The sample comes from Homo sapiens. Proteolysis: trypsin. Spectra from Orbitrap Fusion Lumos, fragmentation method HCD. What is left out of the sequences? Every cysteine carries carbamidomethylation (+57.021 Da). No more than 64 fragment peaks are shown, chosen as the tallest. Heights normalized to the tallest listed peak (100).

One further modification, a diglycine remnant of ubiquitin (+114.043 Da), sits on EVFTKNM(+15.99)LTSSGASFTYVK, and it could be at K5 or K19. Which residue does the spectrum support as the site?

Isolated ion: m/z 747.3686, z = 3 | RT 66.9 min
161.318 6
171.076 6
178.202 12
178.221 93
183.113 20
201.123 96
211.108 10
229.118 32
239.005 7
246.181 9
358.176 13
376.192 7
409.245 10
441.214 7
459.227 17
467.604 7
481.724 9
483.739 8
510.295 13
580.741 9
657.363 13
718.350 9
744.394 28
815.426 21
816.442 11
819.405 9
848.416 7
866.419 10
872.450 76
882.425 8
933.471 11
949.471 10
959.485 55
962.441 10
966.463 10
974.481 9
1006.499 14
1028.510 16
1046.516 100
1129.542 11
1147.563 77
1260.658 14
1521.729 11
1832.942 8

K5 bears the modification, and the peptide is EVFTK(+114.04)NM(+15.99)LTSSGASFTYVK. The site that agrees with y8 at 872.450, y10 at 1046.516 and y11 at 1147.563 is K5 and not K19.

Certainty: 99%
Fragment matches:
246.181  y2
409.245  y3
510.295  y4
657.363  y5
744.394  y6
815.426  y7
872.450  y8
959.485  y9
1046.516  y10
1147.563  y11
1260.658  y12
1521.729  y14
882.425  y15++
1006.499  y17++
229.118  b2
376.192  b3
1028.510  y10-H2O
1129.542  y11-H2O
211.108  b2-H2O
358.176  b3-H2O
459.227  b4-H2O
962.441  b7-H2O
481.724  b7-H2O++
201.123  a2